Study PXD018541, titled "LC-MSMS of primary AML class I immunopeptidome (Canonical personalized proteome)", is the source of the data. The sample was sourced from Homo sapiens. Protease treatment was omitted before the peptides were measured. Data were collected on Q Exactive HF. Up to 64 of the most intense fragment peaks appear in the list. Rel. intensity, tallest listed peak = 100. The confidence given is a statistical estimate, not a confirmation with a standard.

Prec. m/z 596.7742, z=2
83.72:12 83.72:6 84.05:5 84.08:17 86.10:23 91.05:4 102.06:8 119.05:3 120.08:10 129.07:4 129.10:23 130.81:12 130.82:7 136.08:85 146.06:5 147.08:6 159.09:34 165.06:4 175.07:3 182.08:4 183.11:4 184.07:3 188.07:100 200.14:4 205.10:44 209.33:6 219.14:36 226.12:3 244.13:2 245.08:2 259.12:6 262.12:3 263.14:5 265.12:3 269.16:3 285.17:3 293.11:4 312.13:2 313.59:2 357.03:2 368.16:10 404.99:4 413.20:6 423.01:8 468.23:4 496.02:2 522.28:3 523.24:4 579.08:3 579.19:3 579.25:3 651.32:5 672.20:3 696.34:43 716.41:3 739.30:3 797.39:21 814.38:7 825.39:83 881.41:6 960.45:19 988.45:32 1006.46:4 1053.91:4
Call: SSHRLDEYW (confidence 99%)
Elemental formula: C53H73N15O17; Calculated monoisotopic mass: 1191.5309 Da; Precursor mass error: +2.5 ppm; Bonds covered: 6 of 8; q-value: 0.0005; Stretches of unproven order: L5-D6
Explained peaks: imm(E-H2O) 84.05 | imm(L/I) 86.10 | imm(E) 102.06 | imm(Y) 136.08 | a2+ 147.08 | imm(W) 159.09 | b2+ 175.07 | y1+ 205.10 | internal DE 245.08 | internal EY-CO 265.12 | internal EY 293.11 | b3+ 312.13 | y2+ 368.16 | b7++ 413.20 | b4+ 468.23 | internal HRLD 522.28 | b6+ 696.34 | a7+ 797.39 | b7+ 825.39 | y6+ 881.41 | a8+ 960.45 | b8+ 988.45